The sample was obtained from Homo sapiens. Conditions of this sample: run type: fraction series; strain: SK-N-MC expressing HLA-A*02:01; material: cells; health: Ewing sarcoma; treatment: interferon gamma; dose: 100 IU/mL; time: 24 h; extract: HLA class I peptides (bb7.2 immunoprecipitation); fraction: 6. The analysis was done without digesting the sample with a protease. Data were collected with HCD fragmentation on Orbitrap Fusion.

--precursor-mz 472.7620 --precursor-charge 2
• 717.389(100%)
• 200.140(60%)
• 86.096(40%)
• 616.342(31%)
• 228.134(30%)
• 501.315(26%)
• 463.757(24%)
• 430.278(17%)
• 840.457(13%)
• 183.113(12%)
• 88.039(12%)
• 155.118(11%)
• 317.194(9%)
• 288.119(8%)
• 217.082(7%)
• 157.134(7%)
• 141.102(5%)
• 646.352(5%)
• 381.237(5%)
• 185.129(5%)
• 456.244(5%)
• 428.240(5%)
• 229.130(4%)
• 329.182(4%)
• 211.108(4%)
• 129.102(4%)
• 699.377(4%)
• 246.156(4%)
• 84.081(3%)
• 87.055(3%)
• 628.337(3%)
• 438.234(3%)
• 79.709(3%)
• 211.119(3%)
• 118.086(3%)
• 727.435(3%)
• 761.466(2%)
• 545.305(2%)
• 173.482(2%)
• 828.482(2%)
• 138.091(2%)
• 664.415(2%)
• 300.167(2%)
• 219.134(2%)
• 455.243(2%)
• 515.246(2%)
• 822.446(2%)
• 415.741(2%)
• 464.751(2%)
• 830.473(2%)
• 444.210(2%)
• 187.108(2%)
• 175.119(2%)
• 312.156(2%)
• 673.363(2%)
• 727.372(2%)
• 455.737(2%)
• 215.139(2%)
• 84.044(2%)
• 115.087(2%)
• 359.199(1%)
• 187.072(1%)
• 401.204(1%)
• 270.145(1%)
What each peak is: 246.156 = y2, 317.194 = y3, 430.278 = y4, 501.315 = y5, 616.342 = y6, 717.389 = y7, 359.199 = y7²⁺, 830.473 = y8, 415.741 = y8²⁺, 228.134 = b2, 329.182 = b3, 444.210 = b4, 515.246 = b5, 628.337 = b6, 428.240 = b8²⁺, 229.130 = y2-NH3, 300.167 = y3-NH3, 211.108 = b2-NH3, 312.156 = b3-NH3, 87.055 = a1, 200.140 = a2, 463.757 = parent-H2O²⁺, 157.134 = AI-CO internal, 185.129 = AI internal, 187.072 = DA internal, 215.139 = LT internal, 217.082 = TD internal, 288.119 = TDA internal, 401.204 = LTDA internal, 86.096 = L/I immonium, 88.039 = D immonium
Suggested sequence: NLTDAIARA
Conf.: 99%
PTMs: none
Formula: C39H69N13O14
Precursor error: +0.8 ppm
Backbone bonds with an ion: 8 of 8
Protein match: Enhancer of mRNA-decapping protein 4 (EDC4, Q6P2E9)
Position in protein: 1093-1101
Species: Homo sapiens